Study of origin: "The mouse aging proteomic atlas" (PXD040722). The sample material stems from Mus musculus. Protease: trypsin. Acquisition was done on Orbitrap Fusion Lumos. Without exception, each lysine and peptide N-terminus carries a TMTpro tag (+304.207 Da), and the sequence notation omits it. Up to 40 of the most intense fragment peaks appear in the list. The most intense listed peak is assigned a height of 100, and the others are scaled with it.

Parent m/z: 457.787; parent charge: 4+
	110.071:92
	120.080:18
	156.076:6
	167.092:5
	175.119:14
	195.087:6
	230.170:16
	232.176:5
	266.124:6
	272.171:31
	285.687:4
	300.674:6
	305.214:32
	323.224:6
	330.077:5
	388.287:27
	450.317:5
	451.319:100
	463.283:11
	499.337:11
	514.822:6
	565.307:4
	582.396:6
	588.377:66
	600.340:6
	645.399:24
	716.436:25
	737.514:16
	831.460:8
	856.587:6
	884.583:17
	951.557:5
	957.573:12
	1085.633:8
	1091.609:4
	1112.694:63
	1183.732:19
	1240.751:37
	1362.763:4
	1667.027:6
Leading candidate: KFLDAGHK
Assignment confidence: 0.99
Modifications: only the fixed ones
Elemental formula: C66[13C]21H141N15[15N]6O20
Calculated monoisotopic mass: 1827.1188 Da
Explained intensity: 74%
Bond coverage: 7 of 7
Taxon: Mus musculus
Observed mass: 1827.119 Da
Order not fixed by the main ion series: none
Fragment assignments: immonium H at 110.071; immonium F at 120.080; internal GH-CO at 167.092; internal GH at 195.087; internal AGH at 266.124; cleaved tag at 305.214; y1 at 451.319; b3²⁺ at 499.337; y2 at 588.377; y3 at 645.399; y4 at 716.436; b1 at 737.514; y5 at 831.460; a2 at 856.587; b2 at 884.583; y7 at 1091.609; b4 at 1112.694; b5 at 1183.732; b6 at 1240.751